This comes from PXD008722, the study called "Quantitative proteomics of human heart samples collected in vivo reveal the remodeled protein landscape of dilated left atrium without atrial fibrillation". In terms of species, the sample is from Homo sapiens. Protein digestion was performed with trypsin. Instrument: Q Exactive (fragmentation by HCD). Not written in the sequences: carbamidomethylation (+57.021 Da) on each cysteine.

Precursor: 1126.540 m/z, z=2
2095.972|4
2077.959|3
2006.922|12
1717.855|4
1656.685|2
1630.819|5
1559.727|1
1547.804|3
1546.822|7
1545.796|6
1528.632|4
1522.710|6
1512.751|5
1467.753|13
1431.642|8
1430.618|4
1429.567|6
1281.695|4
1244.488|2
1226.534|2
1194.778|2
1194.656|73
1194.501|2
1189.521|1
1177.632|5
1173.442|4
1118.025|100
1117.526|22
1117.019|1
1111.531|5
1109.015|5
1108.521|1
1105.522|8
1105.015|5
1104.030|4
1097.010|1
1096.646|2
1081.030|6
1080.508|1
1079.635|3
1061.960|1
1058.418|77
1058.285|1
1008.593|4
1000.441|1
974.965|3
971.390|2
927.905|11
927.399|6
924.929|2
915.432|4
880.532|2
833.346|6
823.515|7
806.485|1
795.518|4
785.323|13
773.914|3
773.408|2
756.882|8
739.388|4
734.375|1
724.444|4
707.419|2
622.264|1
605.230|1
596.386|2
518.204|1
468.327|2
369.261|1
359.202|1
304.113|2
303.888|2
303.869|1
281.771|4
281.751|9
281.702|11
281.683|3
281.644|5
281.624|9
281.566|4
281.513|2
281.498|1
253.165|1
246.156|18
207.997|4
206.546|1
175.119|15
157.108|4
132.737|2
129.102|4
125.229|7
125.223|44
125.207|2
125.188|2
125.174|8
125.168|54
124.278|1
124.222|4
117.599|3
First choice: RLVVQQVGQADSGEYSCEAR (99%)
PTMs: only the fixed ones
Calculated monoisotopic mass: 2251.0651 Da
Bond coverage: 16 of 19
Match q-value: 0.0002
Species: Homo sapiens
Fragment annotation: 157.108 -> y1-H2O | 175.119 -> y1 | 246.156 -> y2 | 253.165 -> b2-NH3 | 369.261 -> b3 | 468.327 -> b4 | 518.204 -> y4-NH3 | 596.386 -> b5 | 605.230 -> y5-NH3 | 622.264 -> y5 | 707.419 -> b6-NH3 | 724.444 -> b6 | 734.375 -> b14++ | 785.323 -> y6 | 795.518 -> a7 | 806.485 -> b7-NH3 | 823.515 -> b7 | 880.532 -> b8 | 971.390 -> y8 | 1008.593 -> b9 | 1058.418 -> y9 | 1079.635 -> b10 | 1117.526 -> p-H2O++ | 1118.025 -> p-NH3++ | 1173.442 -> y10 | 1177.632 -> b11-NH3 | 1194.656 -> b11 | 1244.488 -> y11 | 1281.695 -> b12 | 1429.567 -> y13 | 1467.753 -> b14 | 1528.632 -> y14 | 1630.819 -> b15 | 1656.685 -> y15 | 1717.855 -> b16 | 2006.922 -> b18 | 2077.959 -> b19 | 2095.972 -> y19